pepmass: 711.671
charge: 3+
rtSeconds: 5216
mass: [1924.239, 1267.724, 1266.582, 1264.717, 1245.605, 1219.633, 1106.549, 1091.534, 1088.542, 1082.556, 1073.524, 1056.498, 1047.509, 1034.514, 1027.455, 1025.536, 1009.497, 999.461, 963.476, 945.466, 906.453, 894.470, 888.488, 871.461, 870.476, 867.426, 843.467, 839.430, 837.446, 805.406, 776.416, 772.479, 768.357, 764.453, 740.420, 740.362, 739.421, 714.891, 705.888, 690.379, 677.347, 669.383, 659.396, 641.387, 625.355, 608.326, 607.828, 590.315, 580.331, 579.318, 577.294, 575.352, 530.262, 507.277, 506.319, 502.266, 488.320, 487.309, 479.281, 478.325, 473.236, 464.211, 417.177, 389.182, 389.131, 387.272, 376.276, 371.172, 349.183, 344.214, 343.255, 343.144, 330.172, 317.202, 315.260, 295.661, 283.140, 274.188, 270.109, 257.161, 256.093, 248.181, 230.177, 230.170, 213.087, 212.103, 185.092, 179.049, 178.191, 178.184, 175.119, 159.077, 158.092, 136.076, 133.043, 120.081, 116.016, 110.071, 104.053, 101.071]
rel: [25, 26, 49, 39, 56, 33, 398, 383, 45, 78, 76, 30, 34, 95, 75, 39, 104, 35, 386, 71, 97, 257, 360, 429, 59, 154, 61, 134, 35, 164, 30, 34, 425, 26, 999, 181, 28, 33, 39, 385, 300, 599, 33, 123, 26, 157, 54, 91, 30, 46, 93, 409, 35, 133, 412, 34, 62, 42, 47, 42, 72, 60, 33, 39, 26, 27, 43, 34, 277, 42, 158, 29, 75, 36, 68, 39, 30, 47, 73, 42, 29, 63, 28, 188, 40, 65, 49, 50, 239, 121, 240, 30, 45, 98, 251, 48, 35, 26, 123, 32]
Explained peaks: 175.119 = y1; 349.183 = y3; 464.211 = y4; 577.294 = y5; 690.379 = y6; 837.446 = y7; 894.470 = y8; 1009.497 = y9; 1106.549 = y10; 1266.582 = y11; 344.214 = b2; 507.277 = b3; 608.326 = b4; 768.357 = b5; 867.426 = b6; 1027.455 = b7; 158.092 = y1-NH3; 1088.542 = y10-H2O; 590.315 = b4-H2O; 479.281 = a3; 580.331 = a4; 740.362 = a5; 839.430 = a6; 999.461 = a7; 270.109 = internal-PDG; 417.177 = internal-PDGF; 530.262 = internal-PDGFL; 120.081 = imm F; 133.043 = imm C(cam); 136.076 = imm Y; 230.170 = intact tag
Peptide call: [TMT6plex]-GGYTC[Carbamidomethyl]VC[Carbamidomethyl]PDGFLLDSSR
Assignment confidence: 99%
Runners-up: n/a
Modifications: a TMT 6/10/11-plex tag on the N-terminus, carbamidomethylation on C5 and carbamidomethylation on C7; Molecular formula: C88[13C]4H142N23[15N]O30S2; Calculated mass: 2131.9870 Da; Backbone bonds with an ion: 14 of 16; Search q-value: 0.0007; Measured neutral mass: 2131.991 Da

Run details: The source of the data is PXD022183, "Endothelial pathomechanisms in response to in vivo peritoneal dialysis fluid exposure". The sample was prepared from Homo sapiens. The digestion used trypsin. Run on Q Exactive, fragmented with HCD.